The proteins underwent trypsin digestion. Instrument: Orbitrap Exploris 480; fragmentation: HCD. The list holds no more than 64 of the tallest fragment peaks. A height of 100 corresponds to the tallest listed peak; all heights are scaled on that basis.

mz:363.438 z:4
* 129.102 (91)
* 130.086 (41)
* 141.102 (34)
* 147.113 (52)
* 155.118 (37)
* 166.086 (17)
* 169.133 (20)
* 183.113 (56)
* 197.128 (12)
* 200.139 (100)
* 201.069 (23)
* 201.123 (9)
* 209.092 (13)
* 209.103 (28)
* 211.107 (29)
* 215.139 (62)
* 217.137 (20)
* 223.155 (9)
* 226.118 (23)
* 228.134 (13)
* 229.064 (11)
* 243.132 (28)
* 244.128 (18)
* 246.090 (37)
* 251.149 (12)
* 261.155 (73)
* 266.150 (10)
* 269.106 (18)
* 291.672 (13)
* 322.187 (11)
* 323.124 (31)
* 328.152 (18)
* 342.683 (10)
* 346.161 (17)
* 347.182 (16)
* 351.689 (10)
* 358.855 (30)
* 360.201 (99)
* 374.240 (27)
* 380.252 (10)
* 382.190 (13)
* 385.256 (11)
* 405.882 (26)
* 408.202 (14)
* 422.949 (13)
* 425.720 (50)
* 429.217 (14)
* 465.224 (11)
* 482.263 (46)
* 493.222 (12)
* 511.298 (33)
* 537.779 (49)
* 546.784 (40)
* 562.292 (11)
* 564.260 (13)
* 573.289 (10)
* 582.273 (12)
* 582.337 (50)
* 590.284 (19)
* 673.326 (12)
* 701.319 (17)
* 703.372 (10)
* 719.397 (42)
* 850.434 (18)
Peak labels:
- 147.113: y1
- 261.155: y2
- 374.240: y3
- 511.298: y4
- 582.337: y5
- 291.672: y5²⁺
- 719.397: y6
- 360.201: y6²⁺
- 850.434: y7
- 425.720: y7²⁺
- 482.263: y8²⁺
- 546.784: y9²⁺
- 246.090: b2
- 129.102: y1-H2O
- 130.086: y1-NH3
- 244.128: y2-NH3
- 351.689: y6-NH3²⁺
- 537.779: y9-H2O²⁺
- 229.064: b2-NH3
- 200.139: internal-NI-CO
- 209.103: internal-HA
- 215.139: internal-IE-CO
- 223.155: internal-HI-CO
- 228.134: internal-NI
- 243.132: internal-IE
- 251.149: internal-HI
- 269.106: internal-MH
- 322.187: internal-AHI
- 346.161: internal-HAH
- 382.190: internal-LMH
Putative IDs:
#1 MNIELMHAHINK | 0.99
Elemental formula: C62H103N19O17S2
Intensity explained: 64%
Cleavages seen: 10 of 11
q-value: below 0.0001
Observed mass: 1449.723 Da
Residues whose order the peaks leave open: M1-N2